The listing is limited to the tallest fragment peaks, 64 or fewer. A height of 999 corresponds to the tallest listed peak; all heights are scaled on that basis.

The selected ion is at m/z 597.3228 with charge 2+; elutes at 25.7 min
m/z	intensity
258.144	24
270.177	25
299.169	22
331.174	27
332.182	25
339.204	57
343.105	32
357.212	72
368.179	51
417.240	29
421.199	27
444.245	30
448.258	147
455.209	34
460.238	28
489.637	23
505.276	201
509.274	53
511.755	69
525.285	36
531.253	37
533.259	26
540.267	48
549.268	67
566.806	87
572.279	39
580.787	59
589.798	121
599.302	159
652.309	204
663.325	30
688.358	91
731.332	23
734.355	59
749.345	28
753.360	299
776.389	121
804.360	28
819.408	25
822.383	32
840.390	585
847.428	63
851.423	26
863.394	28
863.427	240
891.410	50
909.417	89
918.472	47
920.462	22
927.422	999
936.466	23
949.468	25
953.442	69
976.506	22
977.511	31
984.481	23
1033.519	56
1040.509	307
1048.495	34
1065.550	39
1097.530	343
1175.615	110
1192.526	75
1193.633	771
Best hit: KFAIAMDAAQK
Probability correct: 90%
Precursor mass error: +3.0 ppm
Bond coverage: 7 of 10
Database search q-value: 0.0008
Observed mass: 1192.631 Da
Order not shown by the fragments: M6-D7, Q10-K11
Assigned peaks: precursor (1193.633), y8 (847.428), y7 (734.355), y9 (918.472), y10 (1065.550), y10-NH3 (1048.495), y6 (663.325), y4 (417.240), b9++ (460.238), y2-NH3 (258.144)

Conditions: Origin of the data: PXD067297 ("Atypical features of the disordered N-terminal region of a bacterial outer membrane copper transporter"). Sample source (organism): Caulobacter vibrioides NA1000. Sample details: strain: NA1000; medium: PYE. Proteins were cut into peptides with trypsin. The experiment used timsTOF Pro as its mass spectrometer.